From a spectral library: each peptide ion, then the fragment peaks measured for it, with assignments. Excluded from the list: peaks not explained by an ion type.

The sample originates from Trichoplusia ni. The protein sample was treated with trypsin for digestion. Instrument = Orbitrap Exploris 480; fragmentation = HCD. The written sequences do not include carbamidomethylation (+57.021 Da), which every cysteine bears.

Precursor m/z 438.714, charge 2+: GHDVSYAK
129.103 100 [y1-H2O],
130.087 58 [y1-NH3],
136.077 48 [imm Y],
147.114 62 [y1],
167.094 61 [a2],
195.089 67 [b2],
218.152 36 [y2],
292.107 16 [b3-H2O],
310.117 40 [b3],
401.204 13 [y7-H2O++],
410.206 32 [y7++],
478.209 32 [b5-H2O],
496.218 26 [b5],
567.320 19 [y5],
641.273 16 [b6-H2O],
682.350 35 [y6]
Match probability: 0.99

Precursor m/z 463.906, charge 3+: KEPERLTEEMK
129.103 97 [y1-H2O],
130.087 24 [y1-NH3],
147.114 35 [y1],
240.136 15 [b2-H2O],
241.120 11 [b2-NH3],
258.146 5 [b2],
260.144 5 [y2-H2O],
278.154 27 [y2],
458.235 8 [p-NH3+++],
458.567 8 [p-NH3+++ 13C],
548.273 4 [b9-NH3++],
556.783 7 [b9++],
566.790 100 [y9++],
622.308 12 [b10++],
631.314 28 [y10++],
637.297 4 [y5],
726.385 13 [internal PERLTE]
Match probability: 0.99

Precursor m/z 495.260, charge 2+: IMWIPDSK
129.103 9 [y1-H2O],
130.087 3 [y1-NH3],
147.114 6 [y1],
159.093 25 [imm W],
213.088 6 [internal PD],
216.135 5 [y2-H2O],
217.138 62 [a2],
234.146 38 [y2],
245.133 9 [b2],
272.177 14 [internal WI-CO],
290.134 5 [internal MW-CO],
300.121 9 [internal PDS],
300.173 5 [internal WI],
318.129 12 [internal MW],
349.173 6 [y3],
364.685 1 [y6-NH3++],
428.217 10 [y4-H2O],
431.214 5 [b3],
446.227 100 [y4],
541.301 2 [y5-H2O],
559.311 18 [y5],
745.393 16 [y6],
876.433 8 [y7]
Match probability: 0.99

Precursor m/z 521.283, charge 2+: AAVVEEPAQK
129.103 9 [y1-H2O],
130.087 4 [y1-NH3],
143.083 46 [b2],
143.119 8 [internal AV-CO],
147.114 6 [y1],
171.114 7 [internal AV],
171.150 40 [internal VV-CO],
199.146 19 [internal VV],
201.125 5 [internal VE-CO],
229.120 9 [internal VE],
242.152 51 [b3],
257.162 6 [y2-H2O],
258.147 11 [y2-NH3],
259.096 6 [internal EE],
275.173 15 [y2],
297.157 22 [internal PAQ],
313.226 5 [a4],
341.221 4 [b4],
346.211 8 [y3],
358.164 6 [internal VEE],
426.237 6 [y4-NH3],
443.264 100 [y4],
554.297 23 [y5-H2O],
572.308 28 [y5],
683.337 17 [y6-H2O],
701.352 77 [y6],
800.420 81 [y7],
899.485 16 [y8]
Match probability: 0.99

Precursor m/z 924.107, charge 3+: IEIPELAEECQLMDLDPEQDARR
175.120 8 [y1],
199.109 11 [internal PE-CO],
215.140 39 [a2],
227.104 27 [internal PE],
243.135 100 [b2],
340.189 16 [internal EIP],
356.220 6 [b3],
402.260 10 [y3],
411.228 5 [internal PELA],
436.225 31 [y7++],
540.271 4 [internal PELAE],
550.283 6 [y9++],
582.316 3 [b5],
645.348 2 [y5],
669.313 6 [internal PELAEE],
673.317 2 [y11++],
697.333 6 [internal PEQDAR],
729.860 3 [y12++],
805.707 11 [y20+++],
806.042 19 [y20+++ 13C],
853.434 16 [y7-H2O],
871.444 59 [y7],
873.904 9 [y14++],
938.426 10 [y15++],
969.445 2 [y8-NH3],
1002.947 13 [y16++],
1003.449 17 [y16++ 13C],
1038.466 23 [y17++],
1081.545 2 [y9-H2O],
1082.542 3 [y9-H2O 13C],
1095.009 21 [y18++],
1099.557 12 [y9],
1150.524 2 [y19-H2O++],
1151.024 3 [y19-NH3++],
1159.531 14 [y19++],
1197.560 2 [y10-NH3],
1199.057 2 [y20-H2O++],
1199.548 5 [y20-NH3++],
1208.057 73 [y20++],
1264.603 6 [y21++],
1265.102 11 [y21++ 13C],
1329.123 2 [y22++],
1329.620 5 [y22++ 13C]
Match probability: 0.99